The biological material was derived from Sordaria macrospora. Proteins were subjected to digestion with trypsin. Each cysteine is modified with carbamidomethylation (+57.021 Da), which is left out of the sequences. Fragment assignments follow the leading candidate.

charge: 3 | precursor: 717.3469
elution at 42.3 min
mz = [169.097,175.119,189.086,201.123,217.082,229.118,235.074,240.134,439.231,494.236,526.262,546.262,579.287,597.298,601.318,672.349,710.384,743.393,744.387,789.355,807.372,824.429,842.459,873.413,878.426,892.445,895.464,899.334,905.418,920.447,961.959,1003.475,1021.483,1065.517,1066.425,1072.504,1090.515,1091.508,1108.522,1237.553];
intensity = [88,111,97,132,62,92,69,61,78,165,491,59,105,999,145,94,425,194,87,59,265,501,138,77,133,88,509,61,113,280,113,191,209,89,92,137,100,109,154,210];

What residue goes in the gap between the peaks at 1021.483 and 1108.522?
The difference is 87.039, which corresponds to serine (S), residue mass 87.032.

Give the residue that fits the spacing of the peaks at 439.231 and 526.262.
For a gap of 87.031, the match is serine (S), with residue mass 87.032.

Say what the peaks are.
- 175.12: y1
- 439.23: y3
- 526.26: y4
- 597.30: y5
- 710.38: y6
- 824.43: y7
- 895.46: y8
- 494.24: b5
- 807.37: b8
- 920.45: b9
- 1021.48: b10
- 1108.52: b11
- 579.29: y5-H2O
- 878.43: y8-NH3
- 789.36: b8-H2O
- 1003.48: b10-H2O
- 1090.52: b11-H2O
- 1237.55: b12-H2O
- 189.09: TS internal
- 217.08: DT internal
- 235.07: SM[Oxidation] internal

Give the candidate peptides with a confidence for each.
LGADHPDTLTSM[Oxidation]ANLASTYR (very high)